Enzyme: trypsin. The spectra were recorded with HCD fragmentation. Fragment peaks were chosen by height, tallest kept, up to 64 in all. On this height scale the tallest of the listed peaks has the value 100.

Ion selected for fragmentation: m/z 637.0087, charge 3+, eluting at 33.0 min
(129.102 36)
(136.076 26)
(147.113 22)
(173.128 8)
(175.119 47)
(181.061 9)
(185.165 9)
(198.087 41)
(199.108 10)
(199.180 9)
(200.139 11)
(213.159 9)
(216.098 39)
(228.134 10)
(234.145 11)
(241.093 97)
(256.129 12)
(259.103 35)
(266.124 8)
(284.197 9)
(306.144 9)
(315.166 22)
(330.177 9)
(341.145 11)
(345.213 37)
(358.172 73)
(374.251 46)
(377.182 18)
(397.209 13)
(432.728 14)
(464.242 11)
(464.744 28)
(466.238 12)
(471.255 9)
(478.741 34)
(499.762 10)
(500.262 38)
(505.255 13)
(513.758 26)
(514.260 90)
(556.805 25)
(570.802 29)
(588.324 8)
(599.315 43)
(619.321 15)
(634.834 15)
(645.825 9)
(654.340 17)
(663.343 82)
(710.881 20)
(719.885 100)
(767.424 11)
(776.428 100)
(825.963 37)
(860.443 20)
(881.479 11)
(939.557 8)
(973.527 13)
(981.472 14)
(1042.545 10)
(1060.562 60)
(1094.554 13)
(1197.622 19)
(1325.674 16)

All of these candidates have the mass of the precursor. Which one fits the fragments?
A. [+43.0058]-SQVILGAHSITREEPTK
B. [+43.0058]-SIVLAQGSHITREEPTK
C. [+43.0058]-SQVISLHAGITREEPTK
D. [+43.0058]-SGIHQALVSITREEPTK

A, namely [+43.0058]-SQVILGAHSITREEPTK. b and y ions that find a matching peak: 16 for A, 6 for B, 10 for C and 5 for D.

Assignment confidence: almost certain, 99%
Fragment matches:
147.113 y1+
345.213 y3+
860.443 y7+
973.527 y8+
1060.562 y9+
1197.622 y10+
599.315 y10++
634.834 y11++
1325.674 y12+
663.343 y12++
719.885 y13++
776.428 y14++
825.963 y15++
259.103 b2+
358.172 b3+
471.255 b4+
129.102 y1-H2O+
1042.545 y9-H2O+
654.340 y12-H2O++
710.881 y13-H2O++
767.424 y14-H2O++
881.479 y16-NH3++
241.093 b2-H2O+
341.145 b3-NH3+
330.177 a3+
185.165 int VI-CO
199.108 int PT
200.139 int QV-CO
213.159 int VI
228.134 int QV
266.124 int GAH
284.197 int ILG